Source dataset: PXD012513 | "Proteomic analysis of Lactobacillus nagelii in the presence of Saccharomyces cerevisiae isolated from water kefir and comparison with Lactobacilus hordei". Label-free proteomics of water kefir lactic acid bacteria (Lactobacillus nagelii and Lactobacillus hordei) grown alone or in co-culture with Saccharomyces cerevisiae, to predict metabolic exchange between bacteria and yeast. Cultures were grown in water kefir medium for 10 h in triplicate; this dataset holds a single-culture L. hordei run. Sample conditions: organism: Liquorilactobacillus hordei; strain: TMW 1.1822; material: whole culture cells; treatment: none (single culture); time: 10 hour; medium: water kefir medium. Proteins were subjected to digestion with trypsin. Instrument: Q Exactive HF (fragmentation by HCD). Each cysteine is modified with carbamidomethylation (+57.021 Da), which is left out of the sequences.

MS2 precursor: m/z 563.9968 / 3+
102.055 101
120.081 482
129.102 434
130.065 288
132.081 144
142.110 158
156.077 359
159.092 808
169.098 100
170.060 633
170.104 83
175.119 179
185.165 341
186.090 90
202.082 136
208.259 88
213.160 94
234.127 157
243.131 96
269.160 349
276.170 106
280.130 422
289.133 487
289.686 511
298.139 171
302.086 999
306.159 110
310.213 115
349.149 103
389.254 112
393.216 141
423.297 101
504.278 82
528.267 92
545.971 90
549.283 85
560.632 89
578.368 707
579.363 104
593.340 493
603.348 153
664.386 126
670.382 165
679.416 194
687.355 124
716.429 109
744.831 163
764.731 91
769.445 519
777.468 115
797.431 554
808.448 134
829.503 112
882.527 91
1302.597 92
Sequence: LKELADVIETPLVLH
Reliability: very high, 98%
Modifications: none | Chemical formula: C78H132N18O23 | Monoisotopic mass: 1688.9713 Da | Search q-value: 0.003 | Protein match: Fructose-1,6-bisphosphate aldolase, class II (BSQ49_08535, A0A3Q8CKL4) | Position in protein: 193-207 | Measured neutral mass: 1688.969 Da
Peak identities: imm. E at 102.055, y1 at 156.077, y2 at 269.160, y5++ at 289.686, internal PLV at 310.213, internal PLVL at 423.297, y5 at 578.368, b6 at 670.382, y6 at 679.416, b7 at 769.445, y7 at 808.448, b8 at 882.527